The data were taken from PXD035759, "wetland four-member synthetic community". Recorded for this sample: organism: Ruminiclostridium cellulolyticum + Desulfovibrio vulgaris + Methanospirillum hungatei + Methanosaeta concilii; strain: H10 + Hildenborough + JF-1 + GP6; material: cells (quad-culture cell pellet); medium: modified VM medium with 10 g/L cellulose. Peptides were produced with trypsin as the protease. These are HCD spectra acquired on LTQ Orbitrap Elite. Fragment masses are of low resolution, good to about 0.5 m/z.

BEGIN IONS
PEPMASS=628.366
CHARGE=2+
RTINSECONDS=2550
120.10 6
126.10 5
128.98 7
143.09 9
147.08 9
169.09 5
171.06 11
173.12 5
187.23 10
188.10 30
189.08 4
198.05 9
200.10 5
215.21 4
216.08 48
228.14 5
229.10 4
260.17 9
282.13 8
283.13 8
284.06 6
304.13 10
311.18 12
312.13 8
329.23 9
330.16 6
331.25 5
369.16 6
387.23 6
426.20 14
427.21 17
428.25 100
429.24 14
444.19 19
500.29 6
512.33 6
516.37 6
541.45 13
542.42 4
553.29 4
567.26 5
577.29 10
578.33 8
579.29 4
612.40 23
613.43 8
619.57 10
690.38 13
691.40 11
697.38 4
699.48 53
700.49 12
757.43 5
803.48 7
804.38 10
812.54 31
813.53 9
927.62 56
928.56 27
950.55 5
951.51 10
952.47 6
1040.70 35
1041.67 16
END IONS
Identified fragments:
- y1, 147.08
- a2, 188.10
- b2-H2O, 198.05
- b2, 216.08
- y2, 260.17
- b3-H2O, 311.18
- b3, 329.23
- y3, 331.25
- b4-H2O, 426.20
- b4-NH3, 427.21
- y4, 428.25
- y4 isotope, 429.24
- b4, 444.19
- y5, 541.45
- y5 isotope, 542.42
- y6, 612.40
- y6 isotope, 613.43
- prec-H2O++, 619.57
- b7-H2O, 697.38
- y7, 699.48
- y7 isotope, 700.49
- y8, 812.54
- y8 isotope, 813.53
- y9, 927.62
- y9 isotope, 928.56
- y10, 1040.70
- y10 isotope, 1041.67
Best hit: NTLDLSAIPAIK, confident, 99%
PTMs: none
Intensity explained: 70%
Backbone bonds with an ion: 10 of 11
From protein: Phospho-2-dehydro-3-deoxyheptonate aldolase (Ccel_2071, B8I3Y3)
Residues whose order the peaks leave open: N1-T2